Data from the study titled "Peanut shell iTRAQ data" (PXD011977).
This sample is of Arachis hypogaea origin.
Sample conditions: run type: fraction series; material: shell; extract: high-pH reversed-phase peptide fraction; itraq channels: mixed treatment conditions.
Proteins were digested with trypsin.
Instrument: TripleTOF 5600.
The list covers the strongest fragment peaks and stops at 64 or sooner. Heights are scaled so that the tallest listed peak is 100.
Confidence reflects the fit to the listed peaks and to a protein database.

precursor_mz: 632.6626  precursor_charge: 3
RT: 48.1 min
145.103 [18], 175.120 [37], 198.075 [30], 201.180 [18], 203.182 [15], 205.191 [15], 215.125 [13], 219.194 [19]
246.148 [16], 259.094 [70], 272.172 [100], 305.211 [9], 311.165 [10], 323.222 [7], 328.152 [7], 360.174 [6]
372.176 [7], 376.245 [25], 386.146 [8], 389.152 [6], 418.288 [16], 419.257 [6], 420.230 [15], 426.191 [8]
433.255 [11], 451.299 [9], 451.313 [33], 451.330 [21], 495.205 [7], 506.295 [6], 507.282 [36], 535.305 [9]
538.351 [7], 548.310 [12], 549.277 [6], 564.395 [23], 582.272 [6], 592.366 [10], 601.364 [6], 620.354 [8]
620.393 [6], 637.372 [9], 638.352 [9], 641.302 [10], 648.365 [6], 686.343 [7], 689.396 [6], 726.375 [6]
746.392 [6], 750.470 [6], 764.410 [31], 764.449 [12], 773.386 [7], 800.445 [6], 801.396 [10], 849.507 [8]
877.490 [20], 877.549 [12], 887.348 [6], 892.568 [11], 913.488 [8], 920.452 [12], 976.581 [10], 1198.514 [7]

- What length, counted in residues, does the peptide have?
  15 residues.

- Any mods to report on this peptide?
  Yes. The peptide carries the following: an iTRAQ 8-plex tag on the N-terminus.

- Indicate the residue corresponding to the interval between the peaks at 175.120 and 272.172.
  It works out to 97.052, which fits proline (P) (residue mass 97.053).

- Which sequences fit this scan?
  (+304.21)-AMISGLVFSEIGDPR
Chance of being right: 99%

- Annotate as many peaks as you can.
  y2 (272.172); y1 (175.120); b2 (507.282); b5 (764.410); b1 (376.245); b6 (877.490); y8 (920.452); a3 (592.366); b7 (976.581); cleaved tag (305.211); a6 (849.507); y7 (773.386); y6 (686.343); b3 (620.393); b4-H2O (689.396); b5-H2O (746.392)

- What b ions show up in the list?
  b1, b2, b3, b5, b6 and b7.

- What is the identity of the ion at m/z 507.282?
  The peak at m/z 507.282 is b2: the first 2 residues (AM), charge 1+.